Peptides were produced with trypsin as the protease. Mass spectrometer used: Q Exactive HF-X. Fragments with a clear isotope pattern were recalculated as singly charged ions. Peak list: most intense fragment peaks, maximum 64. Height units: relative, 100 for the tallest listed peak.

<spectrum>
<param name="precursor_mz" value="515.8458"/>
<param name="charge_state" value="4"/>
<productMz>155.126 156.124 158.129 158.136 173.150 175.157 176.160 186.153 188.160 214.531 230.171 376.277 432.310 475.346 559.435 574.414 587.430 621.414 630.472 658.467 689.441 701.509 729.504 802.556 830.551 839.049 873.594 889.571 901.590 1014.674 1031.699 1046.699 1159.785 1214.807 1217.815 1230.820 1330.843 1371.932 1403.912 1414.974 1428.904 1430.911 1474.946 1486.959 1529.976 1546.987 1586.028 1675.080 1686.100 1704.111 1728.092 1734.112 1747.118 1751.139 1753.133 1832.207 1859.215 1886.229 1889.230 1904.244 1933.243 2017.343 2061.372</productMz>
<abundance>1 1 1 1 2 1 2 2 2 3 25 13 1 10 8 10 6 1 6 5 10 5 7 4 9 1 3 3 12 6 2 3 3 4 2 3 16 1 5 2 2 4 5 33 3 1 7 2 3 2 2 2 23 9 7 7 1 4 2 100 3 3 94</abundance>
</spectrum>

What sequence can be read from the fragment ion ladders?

The neutral mass is 2059.354 Da for the 4+ precursor at m/z 515.8458.

Series: y; read from: C-terminus; start: water plus a proton (19.018):
y1 376.277: +357.259 = K(+229.16)
y2 475.346: +99.069 = V
y3 574.414: +99.068 = V
y4 689.441: +115.027 = D
y5 1046.699: +357.258 = K(+229.16)
y6 1159.785: +113.086 = L/I
y7 1230.820: +71.035 = A
From the last y ion up to MH+: 829.54 = an unread stretch

Starting from a proton (1.007), the b series reads from the N-terminus:
b1 587.430: +586.423 = K(+229.16) with the terminal +229.16
b2 658.467: +71.037 = A
b3 729.504: +71.037 = A
b4 830.551: +101.047 = T
b5 901.590: +71.039 = A
b6 1014.674: +113.084 = L/I
b7 1371.932: +357.258 = K(+229.16)
b8 1486.959: +115.027 = D
b9 1586.028: +99.069 = V
Step from the last b ion to MH+ less water: 456.32 = a gap that could be K(+229.16) + V

Matched peptide: [TMT6plex]-K[TMT6plex]AATALK[TMT6plex]DVVK[TMT6plex]. Calculated mass: 2059.354 Da. The masses do not tell L from I, so that choice is not read from the ladders.

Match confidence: 0.99
Assigned peaks:
230.171  whole tag
376.277  y1
475.346  y2
559.435  a1
574.414  y3
587.430  b1
630.472  a2
658.467  b2
689.441  y4
701.509  a3
729.504  b3
802.556  a4
830.551  b4
873.594  a5
901.590  b5
1014.674  b6
1046.699  y5
1159.785  y6
1230.820  y7
1371.932  b7
1486.959  b8
1586.028  b9